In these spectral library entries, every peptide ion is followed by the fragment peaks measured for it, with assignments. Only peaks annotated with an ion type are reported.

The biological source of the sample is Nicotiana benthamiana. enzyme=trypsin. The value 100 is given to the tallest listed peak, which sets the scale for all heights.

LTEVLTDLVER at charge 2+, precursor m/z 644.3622
* 845.467 [100] y7
* 732.387 [51] y6
* 944.544 [42] y8
* 631.338 [19] y5
* 1074.584 [13] y9 isotope
* 1073.584 [12] y9
* 516.312 [7] y4
* 714.373 [6] y6-H2O
* 498.297 [6] y4-H2O
* 443.245 [4] b4
* 635.853 [3] prec-NH3(2+)
Probability correct: 99%

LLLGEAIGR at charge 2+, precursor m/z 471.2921
* 715.410 [100] y7
* 602.323 [72] y6
* 828.489 [8] y8
* 710.445 [6] b7
* 545.296 [5] y5
Probability correct: 99%

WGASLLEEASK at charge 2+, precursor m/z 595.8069
* 1190.603 [100] prec
* 1004.524 [58] y10
* 586.794 [58] prec-H2O(2+)
* 676.344 [58] y6
* 244.107 [15] b2
* 563.267 [13] y5
* 876.462 [12] y8
* 315.149 [11] b3
* 947.520 [11] y9
* 434.220 [10] y4
* 957.457 [9] b9
Probability correct: 99%